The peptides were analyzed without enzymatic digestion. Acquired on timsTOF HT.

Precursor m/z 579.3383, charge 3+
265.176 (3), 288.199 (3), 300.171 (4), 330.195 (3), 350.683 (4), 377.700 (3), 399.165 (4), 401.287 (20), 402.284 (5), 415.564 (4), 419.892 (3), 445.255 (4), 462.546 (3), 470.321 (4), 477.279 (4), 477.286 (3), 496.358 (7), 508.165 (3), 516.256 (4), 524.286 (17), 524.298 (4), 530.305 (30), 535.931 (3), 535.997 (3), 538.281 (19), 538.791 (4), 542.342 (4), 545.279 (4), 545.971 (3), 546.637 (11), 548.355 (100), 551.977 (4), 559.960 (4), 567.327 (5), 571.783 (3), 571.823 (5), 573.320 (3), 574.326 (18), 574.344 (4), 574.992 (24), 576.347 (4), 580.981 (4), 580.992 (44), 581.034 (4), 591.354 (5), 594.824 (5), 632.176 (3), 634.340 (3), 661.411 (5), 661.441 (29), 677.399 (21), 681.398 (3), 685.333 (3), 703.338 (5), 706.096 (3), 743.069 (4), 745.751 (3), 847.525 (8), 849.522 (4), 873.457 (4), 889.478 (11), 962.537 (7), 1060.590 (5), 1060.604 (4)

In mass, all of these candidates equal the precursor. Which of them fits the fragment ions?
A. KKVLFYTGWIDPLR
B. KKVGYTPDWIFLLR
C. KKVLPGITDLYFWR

B. For the b and y ions, the match counts are 2 for A, 12 for B and 1 for C.

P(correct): 0.99
Ions assigned:
288.199 → y(2)
401.287 → y(3)
548.355 → y(4)
661.441 → y(5)
847.525 → y(6)
962.537 → y(7)
530.305 → y(8)++
576.347 → b(5)
677.399 → b(6)
889.478 → b(8)
538.281 → b(9)++
594.824 → b(10)++
571.823 → y(9)-H2O++
330.195 → b(6)-H2O++
300.171 → internal WI
399.165 → internal PDW